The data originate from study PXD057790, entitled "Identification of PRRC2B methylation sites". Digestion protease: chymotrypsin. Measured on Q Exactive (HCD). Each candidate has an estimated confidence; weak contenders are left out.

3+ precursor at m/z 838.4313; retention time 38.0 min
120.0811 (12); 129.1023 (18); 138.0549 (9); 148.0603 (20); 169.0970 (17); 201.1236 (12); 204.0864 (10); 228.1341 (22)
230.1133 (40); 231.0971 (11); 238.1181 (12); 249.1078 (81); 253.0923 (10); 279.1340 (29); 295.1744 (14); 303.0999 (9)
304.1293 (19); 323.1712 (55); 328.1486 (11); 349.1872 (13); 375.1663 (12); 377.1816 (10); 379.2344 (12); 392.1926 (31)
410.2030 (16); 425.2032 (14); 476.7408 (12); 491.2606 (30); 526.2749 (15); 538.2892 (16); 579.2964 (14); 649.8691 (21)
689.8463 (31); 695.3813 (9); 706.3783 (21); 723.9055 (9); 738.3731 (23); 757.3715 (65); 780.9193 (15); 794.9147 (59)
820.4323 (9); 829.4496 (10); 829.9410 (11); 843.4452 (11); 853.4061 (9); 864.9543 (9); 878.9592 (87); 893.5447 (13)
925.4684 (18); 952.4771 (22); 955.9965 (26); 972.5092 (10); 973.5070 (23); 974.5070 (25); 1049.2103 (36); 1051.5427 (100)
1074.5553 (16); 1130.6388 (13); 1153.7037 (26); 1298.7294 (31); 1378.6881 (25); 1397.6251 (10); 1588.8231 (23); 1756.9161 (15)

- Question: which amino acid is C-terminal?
  Glutamate [E].

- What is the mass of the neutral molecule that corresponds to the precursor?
  Neutral mass = 3 × (m/z − 1.00728) = 2512.272 Da.

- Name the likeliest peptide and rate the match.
  - DHQVVHHVVPTEPLPAPGPASVTE	secure, 99%

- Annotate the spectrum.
  y1 at 148.0603, int. PA at 169.0970, int. VT at 201.1236, int. QV at 228.1341, y2-H2O at 231.0971, y2 at 249.1078, b2 at 253.0923, int. PAPG at 323.1712, int. PTE at 328.1486, int. PLPA at 379.2344, int. PGPAS at 410.2030, int. PTEP at 425.2032, b8(2+) at 476.7408, int. PAPGPA at 491.2606, b9(2+) at 526.2749, int. PTEPL at 538.2892, b12(2+) at 689.8463, b13(2+) at 738.3731, y8 at 757.3715, b14(2+) at 794.9147, b15(2+) at 843.4452, b7 at 853.4061, b16(2+) at 878.9592, y10 at 925.4684, b8 at 952.4771, b18(2+) at 955.9965, b9 at 1051.5427, b21-H2O(2+) at 1074.5553, b12 at 1378.6881, b14 at 1588.8231, b16 at 1756.9161

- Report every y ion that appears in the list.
  y1, y2, y8 and y10.

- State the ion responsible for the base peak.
  That's b9 at m/z 1051.5427, in other words the first 9 residues (DHQVVHHVV), charge 1+.

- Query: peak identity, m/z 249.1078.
  The peak at m/z 249.1078 is the ion y2, which here means the last 2 residues (TE), charge 1+.